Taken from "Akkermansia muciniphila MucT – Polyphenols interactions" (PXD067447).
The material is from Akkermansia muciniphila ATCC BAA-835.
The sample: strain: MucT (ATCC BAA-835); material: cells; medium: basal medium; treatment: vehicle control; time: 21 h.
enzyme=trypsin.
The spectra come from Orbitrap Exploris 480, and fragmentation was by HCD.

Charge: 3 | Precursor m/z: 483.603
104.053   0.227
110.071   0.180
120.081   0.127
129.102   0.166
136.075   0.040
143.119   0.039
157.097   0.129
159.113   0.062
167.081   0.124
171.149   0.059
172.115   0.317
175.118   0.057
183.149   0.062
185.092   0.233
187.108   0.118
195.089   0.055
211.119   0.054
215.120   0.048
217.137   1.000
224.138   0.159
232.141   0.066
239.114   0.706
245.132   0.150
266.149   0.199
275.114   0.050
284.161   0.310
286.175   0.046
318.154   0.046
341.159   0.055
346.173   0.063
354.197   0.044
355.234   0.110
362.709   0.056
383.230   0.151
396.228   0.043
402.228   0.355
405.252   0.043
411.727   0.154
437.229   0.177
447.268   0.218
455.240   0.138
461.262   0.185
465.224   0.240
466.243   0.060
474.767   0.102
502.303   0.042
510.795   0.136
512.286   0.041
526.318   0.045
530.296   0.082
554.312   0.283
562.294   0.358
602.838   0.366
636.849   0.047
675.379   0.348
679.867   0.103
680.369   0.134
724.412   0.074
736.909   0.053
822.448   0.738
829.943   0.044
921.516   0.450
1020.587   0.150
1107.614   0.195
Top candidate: MLPSVVFLDSKGR
Confidence in the match: 0.99
Other possibilities: none
PTMs: none
Formula: C65H109N17O18S
Backbone bonds with an ion: 10 of 12
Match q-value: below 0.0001
Protein match: Thioredoxin family protein (Amuc_2067, B2UPA6)
Organism: Akkermansia muciniphila
Fragment assignments: 217.14 -> a2, 822.45 -> y7, 921.52 -> y8, 602.84 -> y11++, 562.29 -> y5, 402.23 -> y11+++, 675.38 -> y6, 284.16 -> int(PSV), 554.31 -> y10++, 185.09 -> int(PS), 104.05 -> imm M, 447.27 -> y4, 266.15 -> int(PSV-H2O), 1107.61 -> y10, 461.26 -> y8++, 224.14 -> y4++, 411.73 -> y7++, 383.23 -> int(PSVV), 245.13 -> b2, 1020.59 -> y9, 510.80 -> y9++, 157.10 -> int(PS-CO), 120.08 -> imm F, 167.08 -> int(PS-H2O), 187.11 -> int(SV), 530.30 -> int(PSVVF), 232.14 -> y2, 159.11 -> int(SV-CO), 175.12 -> y1, 286.18 -> int(SVV)